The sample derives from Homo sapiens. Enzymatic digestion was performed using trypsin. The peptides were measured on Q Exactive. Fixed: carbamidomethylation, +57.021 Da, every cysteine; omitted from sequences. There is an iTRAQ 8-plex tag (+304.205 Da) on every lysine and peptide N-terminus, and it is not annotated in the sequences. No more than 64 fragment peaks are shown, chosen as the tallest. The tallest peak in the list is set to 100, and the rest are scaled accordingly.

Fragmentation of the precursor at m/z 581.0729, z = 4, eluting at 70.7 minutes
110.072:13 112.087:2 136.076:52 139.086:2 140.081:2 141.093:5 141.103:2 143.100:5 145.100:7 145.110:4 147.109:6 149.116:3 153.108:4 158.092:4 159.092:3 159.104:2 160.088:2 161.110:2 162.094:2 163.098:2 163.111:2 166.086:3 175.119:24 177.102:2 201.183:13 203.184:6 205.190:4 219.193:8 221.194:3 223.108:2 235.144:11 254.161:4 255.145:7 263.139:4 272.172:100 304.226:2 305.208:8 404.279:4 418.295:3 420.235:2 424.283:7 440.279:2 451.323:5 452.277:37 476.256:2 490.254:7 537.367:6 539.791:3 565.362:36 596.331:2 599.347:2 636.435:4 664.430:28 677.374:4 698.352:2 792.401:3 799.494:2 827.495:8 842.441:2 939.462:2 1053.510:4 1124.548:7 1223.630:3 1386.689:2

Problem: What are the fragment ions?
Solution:
112.087: immonium R-NH3
136.076: immonium Y
158.092: y1-NH3
175.119: y1
235.144: internal VY-CO
254.161: y2-H2O
255.145: y2-NH3
263.139: internal VY
272.172: y2
305.208: cleaved tag
424.283: a1
452.277: b1
537.367: a2
565.362: b2
636.435: a3
664.430: b3
677.374: internal DEK
698.352: y9²⁺
792.401: internal DEKD
799.494: a4
827.495: b4

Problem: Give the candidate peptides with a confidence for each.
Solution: FLVYVANFDEKDPR
Probability correct: 99%

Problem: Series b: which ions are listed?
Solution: b1, b2, b3 and b4.

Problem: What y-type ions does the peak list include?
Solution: y1, y2 and y9.

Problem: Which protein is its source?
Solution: Rab GDP dissociation inhibitor beta (GDI2, P50395), residues 143 to 156.

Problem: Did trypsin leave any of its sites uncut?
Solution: 1 (after K11).